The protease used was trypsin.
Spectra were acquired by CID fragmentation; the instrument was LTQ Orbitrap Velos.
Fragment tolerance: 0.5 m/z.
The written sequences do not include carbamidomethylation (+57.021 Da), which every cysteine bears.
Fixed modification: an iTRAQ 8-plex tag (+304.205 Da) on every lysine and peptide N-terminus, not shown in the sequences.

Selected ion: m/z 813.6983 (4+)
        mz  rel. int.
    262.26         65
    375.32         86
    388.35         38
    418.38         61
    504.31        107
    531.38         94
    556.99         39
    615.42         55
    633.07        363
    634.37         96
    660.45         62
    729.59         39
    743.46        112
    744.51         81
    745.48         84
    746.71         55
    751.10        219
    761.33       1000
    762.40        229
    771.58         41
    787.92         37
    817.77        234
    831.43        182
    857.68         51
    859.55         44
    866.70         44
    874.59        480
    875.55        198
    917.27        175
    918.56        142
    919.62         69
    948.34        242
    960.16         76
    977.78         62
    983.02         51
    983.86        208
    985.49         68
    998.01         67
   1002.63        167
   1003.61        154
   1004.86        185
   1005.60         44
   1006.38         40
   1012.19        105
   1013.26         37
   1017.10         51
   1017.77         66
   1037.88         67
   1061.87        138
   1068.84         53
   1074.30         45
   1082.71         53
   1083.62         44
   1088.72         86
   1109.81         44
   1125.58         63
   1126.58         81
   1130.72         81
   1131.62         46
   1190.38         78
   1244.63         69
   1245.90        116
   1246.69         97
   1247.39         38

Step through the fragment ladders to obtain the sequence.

From precursor m/z 813.6983 and charge 4+, the neutral mass comes to 3250.764 Da.

The y ions, taken from the C-terminus, build up from water plus a proton (19.018):
y2 262.26: +243.24 = possibly D + Q, or E + N, or G + W, or R + S (order not shown)
y3 375.32: +113.06 = L/I
y4 504.31: +128.99 = E
y5 633.07: +128.76 = E
y6 761.33: +128.26 = Q
y7 874.59: +113.26 = L/I
y8 1002.63: +128.04 = Q
y9 1130.72: +128.09 = Q
y10 1244.63: +113.91 = N
Going from the last y ion to the whole peptide (MH+): 2007.14 = residues left unassigned

From the N-terminus, the b series, with one proton (1.007) as its origin:
b1 418.38: +417.37 = L/I with the terminal +304.21
b2 531.38: +113.00 = L/I
b3 660.45: +129.07 = E
b5 918.56: +258.11 = perhaps E + E
b6 1017.77: +99.21 = V
b7 1088.72: +70.95 = A

Given the precursor mass, the b ion at 1088.72 and the y ion at 1244.63 break bonds that are 919.43 apart: residues left unassigned

From these steps alone: LLE(258.11 Da)VA(919.43 Da)NQQLQEEL(243.24 Da). L = Leu or Ile.

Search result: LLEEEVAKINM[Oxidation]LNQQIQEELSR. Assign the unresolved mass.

258.11 Da is EE, whose residues add up to 258.085.
919.43 Da is K[iTRAQ8plex]INM[Oxidation]L, whose residues add up to 919.547.
243.24 Da is SR, whose residues add up to 243.133.
Peptide mass: 3250.769 Da (calculated).

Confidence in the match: 99%
Interpreted peaks: 262.26 is y2+, 375.32 is y3+, 504.31 is y4+, 633.07 is y5+, 761.33 is y6+, 874.59 is y7+, 1002.63 is y8+, 1130.72 is y9+, 1244.63 is y10+, 866.70 is y14++, 1082.71 is y15++, 418.38 is b1+, 531.38 is b2+, 660.45 is b3+, 918.56 is b5+, 1017.77 is b6+, 1088.72 is b7+, 817.77 is b9++, 948.34 is b11++, 1004.86 is b12++, 1061.87 is b13++, 615.42 is y5-H2O+, 743.46 is y6-H2O+, 985.49 is y8-NH3+, 771.58 is b4-H2O+, 762.40 is y6+ 13C, 875.55 is y7+ 13C, 919.62 is b5+ 13C, 1131.62 is y9+ 13C